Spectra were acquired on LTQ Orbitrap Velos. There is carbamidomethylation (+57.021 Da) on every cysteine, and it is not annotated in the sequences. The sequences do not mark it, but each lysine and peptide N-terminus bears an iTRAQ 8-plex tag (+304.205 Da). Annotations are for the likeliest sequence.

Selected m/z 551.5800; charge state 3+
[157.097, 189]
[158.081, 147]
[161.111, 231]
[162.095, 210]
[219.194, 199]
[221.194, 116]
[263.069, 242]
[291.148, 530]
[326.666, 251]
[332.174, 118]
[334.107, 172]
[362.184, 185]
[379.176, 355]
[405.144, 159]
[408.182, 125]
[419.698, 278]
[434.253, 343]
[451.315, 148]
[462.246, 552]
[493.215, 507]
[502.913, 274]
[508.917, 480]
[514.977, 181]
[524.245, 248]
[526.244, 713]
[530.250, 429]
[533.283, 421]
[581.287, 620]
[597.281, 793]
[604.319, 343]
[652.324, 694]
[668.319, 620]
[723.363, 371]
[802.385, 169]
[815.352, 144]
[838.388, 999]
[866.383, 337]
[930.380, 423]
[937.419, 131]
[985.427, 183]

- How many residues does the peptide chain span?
  It contains 12 residues.

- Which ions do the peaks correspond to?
  379.176: y(3) +GM[Oxidation]R, 526.244: y(4) +F, 597.281: y(5) +A, 668.319: y(6) +A, 815.352: y(7) +M[Oxidation], 408.182: y(7) 2+, 930.380: y(8) +D, 434.253: b(1) +E, 581.287: b(2) +M[Oxidation], 652.324: b(3) +A, 723.363: b(4) +A, 838.388: b(5) +D, 985.427: b(6) +M[Oxidation], 462.246: y(4)-CH4SO, 533.283: y(5)-CH4SO, 604.319: y(6)-CH4SO, 866.383: y(8)-CH4SO, 937.419: y(9)-CH4SO, 530.250: precursor-CH4SO 3+, 263.069: internal-DM[Oxidation], 334.107: internal-ADM[Oxidation], 405.144: internal-M[Oxidation]AAD

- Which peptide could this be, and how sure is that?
  EM[Oxidation]AADM[Oxidation]AAFGM[Oxidation]R
Estimated probability: 0.99
Alternative assignments: -

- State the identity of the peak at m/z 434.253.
  The ion b(1) accounts for m/z 434.253: the first residue (E), charge 1+.

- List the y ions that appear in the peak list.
  y3, y4, y5, y6, y7 and y8.